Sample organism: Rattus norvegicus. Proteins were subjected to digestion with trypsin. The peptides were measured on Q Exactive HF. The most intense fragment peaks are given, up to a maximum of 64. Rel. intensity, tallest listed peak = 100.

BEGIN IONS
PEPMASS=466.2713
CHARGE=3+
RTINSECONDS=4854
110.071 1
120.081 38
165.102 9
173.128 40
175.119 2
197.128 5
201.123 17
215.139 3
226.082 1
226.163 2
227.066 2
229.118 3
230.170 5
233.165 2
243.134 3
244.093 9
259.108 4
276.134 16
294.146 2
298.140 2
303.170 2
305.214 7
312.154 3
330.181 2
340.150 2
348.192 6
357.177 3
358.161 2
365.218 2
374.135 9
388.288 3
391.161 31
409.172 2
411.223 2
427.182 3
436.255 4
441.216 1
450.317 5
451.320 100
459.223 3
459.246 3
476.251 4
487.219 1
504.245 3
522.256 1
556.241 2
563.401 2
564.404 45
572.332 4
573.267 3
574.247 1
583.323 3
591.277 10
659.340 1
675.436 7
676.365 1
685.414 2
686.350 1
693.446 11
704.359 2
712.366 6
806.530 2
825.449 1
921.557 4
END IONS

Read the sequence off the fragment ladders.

The precursor appears at m/z 466.2713 with charge 3+; its neutral mass is 1395.792 Da.

y series, read from the C-terminus, beginning at water plus a proton (19.018):
y1 451.320: +432.302 = K(+304.21)
y2 564.404: +113.084 = L/I
y3 693.446: +129.042 = E
y4 806.530: +113.084 = L/I
y5 921.557: +115.027 = D
Mass difference, last y ion to MH+: 475.24 = a gap that this step does not resolve

Take a proton (1.007) as the start and read the b series from the N-terminus:
b2 201.123: +200.116 = maybe L/I + S, or T + V; order not shown
b3 348.192: +147.069 = F
b4 476.251: +128.059 = Q
b5 591.277: +115.026 = D
b6 704.359: +113.082 = L/I
Difference between MH+ less water and the last b ion: 674.43 = a gap that this step does not resolve

So far the sequence reads {200.116}FQDLELK[TMTpro], with masses in place of the unread parts. L = Leu or Ile.

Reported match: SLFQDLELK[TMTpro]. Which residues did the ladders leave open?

- SL: calculated 200.116, observed 200.116
Peptide mass: 1395.793 Da (calculated).

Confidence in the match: almost certain, 99%
Peak annotations:
y1 451.320
y1^2+ 226.163
y2 564.404
y3 693.446
y4 806.530
y5 921.557
b2 201.123
b3 348.192
b4 476.251
b5 591.277
b6 704.359
y3-H2O 675.436
b3-H2O 330.181
b4-NH3 459.223
b5-H2O 573.267
b5-NH3 574.247
b6-H2O 686.350
a2 173.128
a6 676.365
internal LE-CO 215.139
internal DL 229.118
internal LE 243.134
internal QD 244.093
internal FQ 276.134
internal DLE-H2O 340.150
internal QDL 357.177
internal DLE 358.161
internal FQD 391.161
internal LFQD 504.245
F immonium 120.081
cleaved tag 305.214